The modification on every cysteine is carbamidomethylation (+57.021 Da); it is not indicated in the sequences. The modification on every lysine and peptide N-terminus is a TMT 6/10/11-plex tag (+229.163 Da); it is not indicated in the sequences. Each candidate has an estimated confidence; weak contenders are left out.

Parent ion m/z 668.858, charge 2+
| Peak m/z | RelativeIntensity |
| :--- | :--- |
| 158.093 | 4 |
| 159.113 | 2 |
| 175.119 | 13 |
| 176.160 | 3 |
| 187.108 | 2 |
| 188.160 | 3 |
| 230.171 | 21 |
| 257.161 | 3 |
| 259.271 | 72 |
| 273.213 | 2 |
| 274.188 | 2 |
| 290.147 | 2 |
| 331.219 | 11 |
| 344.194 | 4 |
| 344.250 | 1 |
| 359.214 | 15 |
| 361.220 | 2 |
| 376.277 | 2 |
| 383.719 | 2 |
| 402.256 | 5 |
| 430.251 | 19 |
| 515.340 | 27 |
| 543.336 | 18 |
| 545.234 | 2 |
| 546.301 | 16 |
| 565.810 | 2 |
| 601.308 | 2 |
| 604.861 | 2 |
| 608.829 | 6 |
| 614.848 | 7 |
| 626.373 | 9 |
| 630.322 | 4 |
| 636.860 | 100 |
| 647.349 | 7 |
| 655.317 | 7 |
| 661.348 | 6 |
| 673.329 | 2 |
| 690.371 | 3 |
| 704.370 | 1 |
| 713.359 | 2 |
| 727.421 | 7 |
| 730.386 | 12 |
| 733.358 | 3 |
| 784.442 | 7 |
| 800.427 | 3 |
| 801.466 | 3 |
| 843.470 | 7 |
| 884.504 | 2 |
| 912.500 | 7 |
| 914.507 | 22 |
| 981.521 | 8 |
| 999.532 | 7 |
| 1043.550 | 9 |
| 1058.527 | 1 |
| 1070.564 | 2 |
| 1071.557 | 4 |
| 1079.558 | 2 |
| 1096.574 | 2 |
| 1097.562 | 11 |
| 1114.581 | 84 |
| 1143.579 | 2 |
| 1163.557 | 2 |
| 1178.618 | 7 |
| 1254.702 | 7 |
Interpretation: EAIM[+15.9949]TGQSVR - 0.99
Formula: C52[13C]4H98N15[15N]O19S | Calculated monoisotopic mass: 1335.7019 Da | Share of listed intensity explained: 55% | Bond coverage: 8 of 9 | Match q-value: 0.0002 | Source protein: Aspartate ammonia-lyase (ansB, P26899)
Peak assignments: y1-NH3 = 158.093 | y1 = 175.119 | cleaved tag = 230.171 | y2-NH3 = 257.161 | y2 = 274.188 | a1 = 331.219 | y3-NH3 = 344.194 | b1 = 359.214 | y3 = 361.220 | a2 = 402.256 | b2 = 430.251 | a3 = 515.340 | b3 = 543.336 | y5 = 546.301 | b4-CH4SO = 626.373 | y6-NH3 = 630.322 | p-CH4SO++ = 636.860 | y6 = 647.349 | b4 = 690.371 | b5-CH4SO = 727.421 | y7-CH4SO = 730.386 | b6-CH4SO = 784.442 | y8-CH4SO = 843.470 | b7-CH4SO = 912.500 | y9-CH4SO = 914.507 | b8-CH4SO = 999.532

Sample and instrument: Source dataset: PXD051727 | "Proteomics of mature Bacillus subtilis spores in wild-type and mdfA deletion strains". Organism: Bacillus subtilis PY79. The sample: strain: PY79; material: mature spores; extract: high pH reversed-phase peptide fraction; fraction: 2. Protein cleavage by trypsin. The mass spectrometer used for acquisition was Orbitrap Fusion.